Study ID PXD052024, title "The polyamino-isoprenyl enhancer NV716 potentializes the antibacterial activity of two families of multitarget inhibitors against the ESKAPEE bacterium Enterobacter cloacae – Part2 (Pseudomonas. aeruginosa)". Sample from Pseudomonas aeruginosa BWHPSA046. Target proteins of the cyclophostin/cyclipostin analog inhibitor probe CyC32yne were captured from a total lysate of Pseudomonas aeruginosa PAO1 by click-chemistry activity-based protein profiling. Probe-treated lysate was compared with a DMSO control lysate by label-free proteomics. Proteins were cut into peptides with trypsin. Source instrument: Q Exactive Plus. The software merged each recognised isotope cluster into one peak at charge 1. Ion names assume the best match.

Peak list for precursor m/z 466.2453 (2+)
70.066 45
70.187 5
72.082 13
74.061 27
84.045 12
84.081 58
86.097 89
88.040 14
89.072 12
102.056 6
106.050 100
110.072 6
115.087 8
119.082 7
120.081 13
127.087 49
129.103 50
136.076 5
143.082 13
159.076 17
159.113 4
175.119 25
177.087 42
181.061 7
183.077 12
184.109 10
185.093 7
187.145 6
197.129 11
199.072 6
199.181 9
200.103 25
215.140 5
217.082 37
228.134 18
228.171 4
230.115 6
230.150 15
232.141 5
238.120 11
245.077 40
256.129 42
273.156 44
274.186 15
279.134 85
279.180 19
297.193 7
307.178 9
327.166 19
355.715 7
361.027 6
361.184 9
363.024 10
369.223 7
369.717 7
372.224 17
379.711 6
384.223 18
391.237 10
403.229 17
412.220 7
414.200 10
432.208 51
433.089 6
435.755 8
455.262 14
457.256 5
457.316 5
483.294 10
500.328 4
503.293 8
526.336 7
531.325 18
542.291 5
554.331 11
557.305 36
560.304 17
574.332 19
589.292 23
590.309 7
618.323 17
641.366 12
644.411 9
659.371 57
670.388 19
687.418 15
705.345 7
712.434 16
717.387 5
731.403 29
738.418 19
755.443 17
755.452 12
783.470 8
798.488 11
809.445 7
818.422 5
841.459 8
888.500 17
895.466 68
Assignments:
immonium V	72.08
immonium E-H2O	84.05
immonium L/I	86.10
a1	88.04
immonium E	102.06
y1	175.12
a2	217.08
b2	245.08
b4-H2O 2+	256.13
y2	274.19
y3	403.23
y4-NH3	557.31
y4	574.33
y5-NH3	670.39
y5	687.42
Proposed peptides:
#1 DEIK(carb)EVR - good
Modifications: carbamylation on K4
Intensity explained: 22%
Bond coverage: 5 of 6
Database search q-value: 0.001
Protein: Elongation factor G 2 (fusB, Q9I244)
Residues: 373-379
Species: Pseudomonas aeruginosa
Observed mass: 930.476 Da
Order not shown by the fragments: D1-E2